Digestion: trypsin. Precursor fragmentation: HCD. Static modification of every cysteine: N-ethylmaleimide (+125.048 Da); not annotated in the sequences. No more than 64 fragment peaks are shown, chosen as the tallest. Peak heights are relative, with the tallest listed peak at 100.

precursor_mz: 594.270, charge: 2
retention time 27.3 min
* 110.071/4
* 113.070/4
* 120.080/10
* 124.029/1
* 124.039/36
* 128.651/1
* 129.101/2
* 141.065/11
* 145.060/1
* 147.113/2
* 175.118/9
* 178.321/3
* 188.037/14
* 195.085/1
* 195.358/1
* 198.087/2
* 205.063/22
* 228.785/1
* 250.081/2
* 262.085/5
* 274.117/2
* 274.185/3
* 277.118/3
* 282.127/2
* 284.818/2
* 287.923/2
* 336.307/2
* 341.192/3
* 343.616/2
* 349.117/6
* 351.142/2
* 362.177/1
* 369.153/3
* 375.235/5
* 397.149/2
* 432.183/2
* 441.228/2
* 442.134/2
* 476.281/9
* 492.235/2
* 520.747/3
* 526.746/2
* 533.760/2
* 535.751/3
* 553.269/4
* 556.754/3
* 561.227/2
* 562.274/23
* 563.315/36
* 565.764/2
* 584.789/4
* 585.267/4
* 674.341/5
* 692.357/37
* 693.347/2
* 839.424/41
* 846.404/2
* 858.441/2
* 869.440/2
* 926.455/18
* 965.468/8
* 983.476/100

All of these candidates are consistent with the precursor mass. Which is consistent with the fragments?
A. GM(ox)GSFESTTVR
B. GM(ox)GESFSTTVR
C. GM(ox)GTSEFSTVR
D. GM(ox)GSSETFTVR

Select A (GM(ox)GSFESTTVR). Matched fragment ions of the b and y series: 14 for A, 11 for B, 9 for C and 11 for D.

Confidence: 0.99
Marked peaks: y9 983.476 | y7 839.424 | y6 692.357 | y5 563.315 | prec-CH4SO(2+) 562.274 | b2 205.063 | y8 926.455 | b2-CH4SO 141.065 | immonium F 120.080 | y1 175.118 | y4 476.281 | y9-H2O 965.468 | b4 349.117 | b3 262.085 | y3 375.235 | y6-H2O 674.341 | prec-H2O(2+) 585.267 | y2 274.185 | y10-H2O(2+) 556.754 | int FE 277.118 | b6-CH4SO 561.227 | y10-CH4SO(2+) 533.760 | y10(2+) 565.764 | b3-CH4SO 198.087 | y9(2+) 492.235 | int GS 145.060